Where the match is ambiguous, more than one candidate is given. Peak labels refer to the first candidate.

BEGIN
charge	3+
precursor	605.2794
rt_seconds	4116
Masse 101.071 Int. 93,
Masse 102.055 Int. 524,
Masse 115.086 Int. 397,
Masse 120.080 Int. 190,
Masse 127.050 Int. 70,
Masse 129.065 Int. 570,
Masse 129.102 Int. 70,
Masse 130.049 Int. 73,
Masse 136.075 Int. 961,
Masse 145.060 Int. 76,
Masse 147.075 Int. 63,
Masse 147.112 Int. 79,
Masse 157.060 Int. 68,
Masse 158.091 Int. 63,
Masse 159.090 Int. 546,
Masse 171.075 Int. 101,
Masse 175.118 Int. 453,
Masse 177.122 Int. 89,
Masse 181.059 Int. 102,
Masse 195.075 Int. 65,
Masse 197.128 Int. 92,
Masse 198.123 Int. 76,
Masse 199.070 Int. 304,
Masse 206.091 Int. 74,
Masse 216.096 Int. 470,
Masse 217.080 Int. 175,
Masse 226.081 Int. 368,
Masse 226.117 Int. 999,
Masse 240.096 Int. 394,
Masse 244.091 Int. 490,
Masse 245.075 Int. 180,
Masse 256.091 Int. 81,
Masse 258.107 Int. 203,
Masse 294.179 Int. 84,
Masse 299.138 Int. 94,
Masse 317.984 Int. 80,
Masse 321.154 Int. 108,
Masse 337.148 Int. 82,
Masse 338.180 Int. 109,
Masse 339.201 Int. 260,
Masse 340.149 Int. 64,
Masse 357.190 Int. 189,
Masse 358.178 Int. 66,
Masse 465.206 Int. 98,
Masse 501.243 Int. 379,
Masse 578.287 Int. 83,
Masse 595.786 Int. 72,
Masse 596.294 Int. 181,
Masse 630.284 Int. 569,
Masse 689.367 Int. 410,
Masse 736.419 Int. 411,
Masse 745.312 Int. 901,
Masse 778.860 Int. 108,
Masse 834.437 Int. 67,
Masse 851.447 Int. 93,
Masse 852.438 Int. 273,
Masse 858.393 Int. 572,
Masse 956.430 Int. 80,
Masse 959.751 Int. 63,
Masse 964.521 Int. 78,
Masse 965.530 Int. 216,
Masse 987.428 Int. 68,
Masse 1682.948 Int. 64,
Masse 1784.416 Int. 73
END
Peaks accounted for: 101.071 Q immonium | 102.055 a1 | 127.050 internal SG-H2O | 136.075 Y immonium | 145.060 internal SG | 158.091 y1-NH3 | 175.118 y1 | 198.123 internal QP-CO | 199.070 internal SE-H2O | 217.080 internal SE | 226.117 internal QP | 240.096 b2-H2O | 245.075 internal DE | 258.107 b2 | 321.154 y2-NH3 | 337.148 b3-H2O | 338.180 y2 | 339.201 internal PQL | 465.206 b4-H2O | 501.243 y3 | 578.287 b5-H2O | 596.294 b5 | 630.284 y4 | 745.312 y5 | 778.860 y13++ | 858.393 y6 | 956.430 b9 | 987.428 y7
Peptide call: EQPQLSGSELDEYYR, probability 0.99
Elemental formula: C78H116N20O30; Calculated mass: 1812.8166 Da; Matched intensity: 56%; Bonds covered: 9 of 14; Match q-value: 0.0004; Protein: Thrombospondin type 1 domain containing protein (Bm7870, A0A4E9EZP8); Residues: 996-1010; Organism: Brugia malayi; Measured neutral mass: 1812.816 Da

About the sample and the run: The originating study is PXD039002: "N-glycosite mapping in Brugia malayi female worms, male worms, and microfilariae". Material from Brugia malayi was analysed. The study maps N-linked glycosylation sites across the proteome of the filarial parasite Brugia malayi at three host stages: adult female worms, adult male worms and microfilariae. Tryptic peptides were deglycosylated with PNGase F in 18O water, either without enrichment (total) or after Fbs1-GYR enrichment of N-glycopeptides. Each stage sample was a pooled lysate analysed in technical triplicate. Sample conditions: material: whole worms; time: adult female; treatment: PNGase F deglycosylation in 18O water; extract: total tryptic peptides (no enrichment). The enzyme used for digestion was trypsin. Peptides were fragmented with HCD and the spectra were recorded on Q Exactive.